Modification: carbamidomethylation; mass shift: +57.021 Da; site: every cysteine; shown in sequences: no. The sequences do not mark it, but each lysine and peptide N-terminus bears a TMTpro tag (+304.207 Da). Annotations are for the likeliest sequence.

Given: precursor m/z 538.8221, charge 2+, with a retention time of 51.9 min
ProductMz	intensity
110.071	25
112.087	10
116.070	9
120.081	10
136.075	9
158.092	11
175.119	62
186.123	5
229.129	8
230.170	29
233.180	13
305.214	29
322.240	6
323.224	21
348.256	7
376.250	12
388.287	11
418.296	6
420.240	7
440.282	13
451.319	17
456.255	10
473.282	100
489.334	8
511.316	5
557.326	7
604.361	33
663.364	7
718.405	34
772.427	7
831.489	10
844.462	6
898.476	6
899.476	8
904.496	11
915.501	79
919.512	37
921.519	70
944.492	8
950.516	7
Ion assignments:
| m/z | ion |
|---|---|
| 175.119 | y(1) |
| 473.282 | y(4) |
| 376.250 | b(1) |
| 489.334 | b(2) |
| 604.361 | b(3) |
| 718.405 | b(4) |
| 831.489 | b(5) |
| 158.092 | y(1)-NH3 |
| 229.129 | y(2)-NH3 |
| 456.255 | y(4)-NH3 |
| 348.256 | a(1) |
| 112.087 | imm R-NH3 |
| 305.214 | tag ion |
Likeliest peptide: ALDNLAR (0.98)
Mods: only the fixed ones | Calculated mass: 1075.6310 Da | Error: -1.3 ppm | Explained intensity: 43% | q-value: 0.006 | From protein: Apolipoprotein L1 (APOL1, O14791) | Protein positions: 114-120 | Precursor neutral mass: 1075.630 Da | Order not shown by the fragments: none

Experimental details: In terms of species, the sample is from Homo sapiens. Protein digestion was performed with trypsin. Spectra were recorded on Orbitrap Exploris 480 using HCD fragmentation.